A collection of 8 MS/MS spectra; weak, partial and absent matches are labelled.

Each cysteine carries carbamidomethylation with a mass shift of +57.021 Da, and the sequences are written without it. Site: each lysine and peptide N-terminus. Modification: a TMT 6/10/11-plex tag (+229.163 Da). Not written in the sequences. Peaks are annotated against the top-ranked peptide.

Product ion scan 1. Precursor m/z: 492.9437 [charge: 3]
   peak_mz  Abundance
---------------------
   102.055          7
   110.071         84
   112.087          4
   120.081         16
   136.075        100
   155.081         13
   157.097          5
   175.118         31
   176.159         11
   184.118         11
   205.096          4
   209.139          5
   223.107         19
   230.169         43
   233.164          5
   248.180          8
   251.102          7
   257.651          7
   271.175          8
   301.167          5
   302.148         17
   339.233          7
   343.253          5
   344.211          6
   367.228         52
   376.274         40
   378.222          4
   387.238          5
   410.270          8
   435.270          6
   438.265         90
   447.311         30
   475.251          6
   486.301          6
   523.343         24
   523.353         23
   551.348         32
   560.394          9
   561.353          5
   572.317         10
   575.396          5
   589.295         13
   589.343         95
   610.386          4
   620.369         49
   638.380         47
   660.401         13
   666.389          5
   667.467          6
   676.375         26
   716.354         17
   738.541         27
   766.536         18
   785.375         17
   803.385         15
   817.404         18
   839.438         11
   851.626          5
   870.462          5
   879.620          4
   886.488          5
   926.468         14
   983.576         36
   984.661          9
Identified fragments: 175.118 is y1 +R; 435.270 is y3 +FI; 589.343 is y5 +PG; 676.375 is y6 +S; 839.438 is y7 +Y; 926.468 is y8 +S; 367.228 is b1 +H; 184.118 is b1(2+); 438.265 is b2 +A; 551.348 is b3 +L; 638.380 is b4 +S; 271.175 is y2-17; 572.317 is y5-17; 620.369 is b4-18; 870.462 is b6-18; 339.233 is a1; 410.270 is a2; 523.353 is a3; 610.386 is a4; 155.081 is internal-PG; 205.096 is internal-GF; 223.107 is internal-SY-28; 251.102 is internal-SY; 302.148 is internal-PGF; 110.071 is imm H; 112.087 is imm R-17; 120.081 is imm F; 136.075 is imm Y; 230.169 is tag ion
Rank 1: HALSYSPGFIR 0.98
Explained intensity: 67%
Backbone bonds with an ion: 8 of 10
Protein's organism: Nematostella vectensis

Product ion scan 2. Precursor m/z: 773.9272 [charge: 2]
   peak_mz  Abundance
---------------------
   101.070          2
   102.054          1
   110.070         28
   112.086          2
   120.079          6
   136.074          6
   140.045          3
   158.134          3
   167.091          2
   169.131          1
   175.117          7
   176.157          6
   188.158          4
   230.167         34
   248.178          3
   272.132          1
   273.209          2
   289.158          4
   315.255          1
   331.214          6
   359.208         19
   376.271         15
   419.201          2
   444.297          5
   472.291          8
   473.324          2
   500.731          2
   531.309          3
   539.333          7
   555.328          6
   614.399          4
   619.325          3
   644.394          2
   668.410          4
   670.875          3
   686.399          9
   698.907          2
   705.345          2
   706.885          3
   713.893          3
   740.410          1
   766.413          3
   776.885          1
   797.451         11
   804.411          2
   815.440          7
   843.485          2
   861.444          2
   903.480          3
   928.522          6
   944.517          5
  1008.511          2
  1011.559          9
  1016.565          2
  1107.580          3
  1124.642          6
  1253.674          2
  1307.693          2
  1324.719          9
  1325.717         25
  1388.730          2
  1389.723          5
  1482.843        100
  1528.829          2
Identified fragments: 376.271 is y1 +K; 539.333 is y2 +Y; 686.399 is y3 +F; 815.440 is y4 +E; 928.522 is y5 +I; 359.208 is b1 +E; 472.291 is b2 +L; 619.325 is b3 +M[Oxidation]; 861.444 is b5 +IE; 1008.511 is b6 +F; 1011.559 is y6-64; 1124.642 is y7-64; 555.328 is b3-64; 668.410 is b4-64; 797.451 is b5-64; 944.517 is b6-64; 1107.580 is b7-64; 331.214 is a1; 444.297 is a2; 102.054 is imm E; 120.079 is imm F; 136.074 is imm Y; 230.167 is tag ion
Rank 1: ELM[Oxidation]IEFYK 0.95
Explained intensity: 41%
Backbone bonds with an ion: 7 of 7
Protein's organism: Nematostella vectensis

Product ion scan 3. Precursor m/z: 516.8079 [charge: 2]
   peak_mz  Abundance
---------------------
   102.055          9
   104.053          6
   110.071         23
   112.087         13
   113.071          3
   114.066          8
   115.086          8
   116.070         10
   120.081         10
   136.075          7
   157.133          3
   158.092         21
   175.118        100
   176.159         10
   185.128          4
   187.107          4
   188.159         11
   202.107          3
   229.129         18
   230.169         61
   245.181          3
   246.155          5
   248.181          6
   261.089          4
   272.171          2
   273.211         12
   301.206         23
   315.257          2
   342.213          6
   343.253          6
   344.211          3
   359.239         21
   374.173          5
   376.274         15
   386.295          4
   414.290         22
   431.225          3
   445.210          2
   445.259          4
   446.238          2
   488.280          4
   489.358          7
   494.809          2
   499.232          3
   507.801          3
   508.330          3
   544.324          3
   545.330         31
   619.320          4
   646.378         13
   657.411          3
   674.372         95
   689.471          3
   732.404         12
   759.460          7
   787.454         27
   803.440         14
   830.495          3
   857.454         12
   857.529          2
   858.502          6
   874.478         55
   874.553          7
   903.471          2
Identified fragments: 175.118 is y1 +R; 246.155 is y2 +A; 359.239 is y3 +L; 488.280 is y4 +E; 619.320 is y5 +M; 732.404 is y6 +L; 301.206 is b1 +A; 414.290 is b2 +L; 545.330 is b3 +M; 674.372 is b4 +E; 787.454 is b5 +L; 158.092 is y1-17; 229.129 is y2-17; 342.213 is y3-17; 273.211 is a1; 386.295 is a2; 646.378 is a4; 759.460 is a5; 507.801 is prec-18(2+); 157.133 is internal-LA-28; 185.128 is internal-LA; 261.089 is internal-ME; 374.173 is internal-LME; 445.210 is internal-MELA; 102.055 is imm E; 104.053 is imm M; 112.087 is imm R-17; 230.169 is tag ion
Rank 1: ALMELAR 0.95
Explained intensity: 67%
Backbone bonds with an ion: 6 of 6
Protein's organism: Nematostella vectensis

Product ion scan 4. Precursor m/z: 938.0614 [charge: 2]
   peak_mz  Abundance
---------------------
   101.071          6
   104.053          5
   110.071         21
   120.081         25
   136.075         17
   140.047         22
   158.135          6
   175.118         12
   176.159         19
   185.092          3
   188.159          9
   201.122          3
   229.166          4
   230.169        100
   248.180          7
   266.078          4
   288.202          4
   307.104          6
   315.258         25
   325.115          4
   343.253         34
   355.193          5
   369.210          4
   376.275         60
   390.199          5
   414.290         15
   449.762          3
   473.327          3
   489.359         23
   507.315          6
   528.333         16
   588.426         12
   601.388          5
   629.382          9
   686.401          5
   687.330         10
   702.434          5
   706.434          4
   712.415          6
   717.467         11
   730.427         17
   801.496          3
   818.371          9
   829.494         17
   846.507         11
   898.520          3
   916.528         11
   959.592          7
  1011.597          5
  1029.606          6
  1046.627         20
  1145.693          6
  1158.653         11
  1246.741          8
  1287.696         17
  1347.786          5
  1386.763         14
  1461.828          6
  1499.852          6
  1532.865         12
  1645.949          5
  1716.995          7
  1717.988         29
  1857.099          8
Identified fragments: nothing assigned
Rank 1: none found

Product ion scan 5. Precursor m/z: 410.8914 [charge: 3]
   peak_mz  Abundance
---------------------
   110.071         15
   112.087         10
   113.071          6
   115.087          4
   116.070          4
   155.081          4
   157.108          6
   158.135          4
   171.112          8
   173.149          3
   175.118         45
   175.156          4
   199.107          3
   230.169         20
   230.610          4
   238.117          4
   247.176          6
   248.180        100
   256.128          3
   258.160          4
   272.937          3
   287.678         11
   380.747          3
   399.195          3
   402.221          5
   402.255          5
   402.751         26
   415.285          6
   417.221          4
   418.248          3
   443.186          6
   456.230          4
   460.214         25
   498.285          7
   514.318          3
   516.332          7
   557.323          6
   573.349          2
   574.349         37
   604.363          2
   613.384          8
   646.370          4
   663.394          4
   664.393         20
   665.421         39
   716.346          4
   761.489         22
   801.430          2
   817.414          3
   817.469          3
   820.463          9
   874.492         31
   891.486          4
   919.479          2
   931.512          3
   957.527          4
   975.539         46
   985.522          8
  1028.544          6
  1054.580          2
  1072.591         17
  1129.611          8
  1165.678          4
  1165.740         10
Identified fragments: nothing assigned
Rank 1: no confident match

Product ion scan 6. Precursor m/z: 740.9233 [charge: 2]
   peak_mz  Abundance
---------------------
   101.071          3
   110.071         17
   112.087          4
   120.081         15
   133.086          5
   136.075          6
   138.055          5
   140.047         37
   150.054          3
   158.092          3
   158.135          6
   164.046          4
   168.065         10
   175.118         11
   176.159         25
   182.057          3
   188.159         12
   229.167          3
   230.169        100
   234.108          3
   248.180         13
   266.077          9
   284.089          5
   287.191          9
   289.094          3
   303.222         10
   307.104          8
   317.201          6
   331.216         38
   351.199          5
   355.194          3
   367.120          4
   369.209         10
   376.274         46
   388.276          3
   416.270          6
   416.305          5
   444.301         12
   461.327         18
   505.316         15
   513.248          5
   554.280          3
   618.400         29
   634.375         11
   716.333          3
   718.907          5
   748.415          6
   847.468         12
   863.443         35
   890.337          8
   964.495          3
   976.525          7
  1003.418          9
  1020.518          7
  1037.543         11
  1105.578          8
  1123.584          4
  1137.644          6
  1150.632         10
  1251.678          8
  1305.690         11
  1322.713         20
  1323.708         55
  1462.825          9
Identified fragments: nothing assigned
Rank 1: unassigned

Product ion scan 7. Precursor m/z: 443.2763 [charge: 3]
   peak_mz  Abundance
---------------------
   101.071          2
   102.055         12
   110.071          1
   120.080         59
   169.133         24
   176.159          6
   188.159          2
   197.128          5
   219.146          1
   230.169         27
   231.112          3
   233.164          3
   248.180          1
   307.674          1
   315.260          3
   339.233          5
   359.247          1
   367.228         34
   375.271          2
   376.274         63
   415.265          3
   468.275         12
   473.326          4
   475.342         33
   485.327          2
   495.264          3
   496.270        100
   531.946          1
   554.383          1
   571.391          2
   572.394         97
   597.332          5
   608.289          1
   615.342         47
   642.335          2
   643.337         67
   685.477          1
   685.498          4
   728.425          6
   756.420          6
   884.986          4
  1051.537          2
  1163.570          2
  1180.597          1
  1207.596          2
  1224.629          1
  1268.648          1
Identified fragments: 376.274 is y1 +K; 475.342 is y2 +V; 572.394 is y3 +P; 685.477 is y4 +I; 367.228 is b1 +H; 496.270 is b2 +E; 643.337 is b3 +F; 756.420 is b4 +I; 359.247 is y1-17; 554.383 is y3-18; 339.233 is a1; 468.275 is a2; 615.342 is a3; 728.425 is a4; 169.133 is internal-PV-28; 197.128 is internal-PV; 102.055 is imm E; 110.071 is imm H; 120.080 is imm F; 230.169 is tag ion
Rank 1: HEFIPVK 0.95
Explained intensity: 90%
Backbone bonds with an ion: 6 of 6
Protein's organism: Nematostella vectensis

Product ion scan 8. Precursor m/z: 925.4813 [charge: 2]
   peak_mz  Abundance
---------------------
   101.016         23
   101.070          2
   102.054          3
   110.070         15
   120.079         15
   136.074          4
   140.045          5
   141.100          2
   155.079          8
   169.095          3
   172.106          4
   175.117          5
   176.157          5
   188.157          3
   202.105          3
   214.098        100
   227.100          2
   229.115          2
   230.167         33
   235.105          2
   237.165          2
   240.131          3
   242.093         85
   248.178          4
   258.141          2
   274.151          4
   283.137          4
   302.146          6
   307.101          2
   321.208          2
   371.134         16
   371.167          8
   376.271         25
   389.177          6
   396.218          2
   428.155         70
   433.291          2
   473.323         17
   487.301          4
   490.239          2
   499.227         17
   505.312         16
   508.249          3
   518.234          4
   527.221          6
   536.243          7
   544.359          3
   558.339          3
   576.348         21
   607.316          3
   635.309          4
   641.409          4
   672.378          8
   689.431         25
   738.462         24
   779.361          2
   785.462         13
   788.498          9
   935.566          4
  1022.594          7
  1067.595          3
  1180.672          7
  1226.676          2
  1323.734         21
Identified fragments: nothing assigned
Rank 1: no reliable match

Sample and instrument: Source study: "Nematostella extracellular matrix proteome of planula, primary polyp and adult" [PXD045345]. Sample species: Nematostella vectensis. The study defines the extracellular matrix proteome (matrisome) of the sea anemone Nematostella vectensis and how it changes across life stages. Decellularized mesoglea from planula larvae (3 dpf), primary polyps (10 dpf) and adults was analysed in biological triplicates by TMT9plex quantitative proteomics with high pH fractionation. Digestion was done with trypsin. Acquisition was done on Q Exactive.